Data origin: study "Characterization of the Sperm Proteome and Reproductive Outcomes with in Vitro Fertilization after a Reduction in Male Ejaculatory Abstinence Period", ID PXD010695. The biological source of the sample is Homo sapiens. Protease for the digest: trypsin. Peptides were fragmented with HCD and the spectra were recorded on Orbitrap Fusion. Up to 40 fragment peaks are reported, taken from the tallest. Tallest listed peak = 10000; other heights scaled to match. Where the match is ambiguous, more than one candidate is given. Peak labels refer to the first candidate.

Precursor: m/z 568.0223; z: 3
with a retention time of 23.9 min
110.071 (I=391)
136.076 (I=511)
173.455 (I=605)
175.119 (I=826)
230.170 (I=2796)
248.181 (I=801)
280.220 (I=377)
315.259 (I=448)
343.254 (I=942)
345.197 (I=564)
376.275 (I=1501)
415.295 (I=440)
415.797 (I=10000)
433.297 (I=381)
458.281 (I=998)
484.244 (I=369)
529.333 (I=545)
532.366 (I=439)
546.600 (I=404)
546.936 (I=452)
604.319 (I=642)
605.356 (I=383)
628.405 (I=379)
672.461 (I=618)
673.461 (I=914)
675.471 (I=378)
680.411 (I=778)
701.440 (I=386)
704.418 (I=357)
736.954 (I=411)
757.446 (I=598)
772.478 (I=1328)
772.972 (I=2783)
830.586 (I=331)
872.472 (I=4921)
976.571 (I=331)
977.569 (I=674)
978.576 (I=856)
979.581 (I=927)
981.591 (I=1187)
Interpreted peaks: 376.275: y1 +K(tmt) | 830.586: y3 +PK(tmt) | 415.797: y3++ | 680.411: y7++ | 343.254: b1 +(tmt)-L | 529.333: b2 +W | 628.405: b3 +V | 757.446: b4 +E | 872.472: b5 +D | 315.259: a1 | 230.170: whole tag
Plausible peptides:
- (tmt)-LWVEDPK(tmt)K(tmt) (almost certain, 99%)
PTMs: a TMT 6/10/11-plex tag on the N-terminus, a TMT 6/10/11-plex tag on K7 and a TMT 6/10/11-plex tag on K8 | Chemical formula: C72[13C]12H135N14[15N]3O19 | Theoretical neutral mass: 1701.0434 Da | Error: +1.0 ppm | Explained intensity: 54% | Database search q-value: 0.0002 | Observed mass: 1701.045 Da